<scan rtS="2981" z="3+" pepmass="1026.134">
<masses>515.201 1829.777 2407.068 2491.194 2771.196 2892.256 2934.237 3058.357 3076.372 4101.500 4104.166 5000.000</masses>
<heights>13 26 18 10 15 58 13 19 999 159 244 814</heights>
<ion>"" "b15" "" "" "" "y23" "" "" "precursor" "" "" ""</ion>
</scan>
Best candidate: LAPHMC[Carbamidomethyl]C[Carbamidomethyl]TWSNKDDLPEYNEQLAQR
Confidence: toss-up
Observed mass: 3075.380 Da

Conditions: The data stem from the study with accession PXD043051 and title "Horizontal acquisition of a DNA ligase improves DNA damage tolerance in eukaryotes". The biological source of the sample is Adineta vaga. The sample: material: whole animal soluble protein extract. Digestion of the proteins employed trypsin. Which instrument? timsTOF Pro.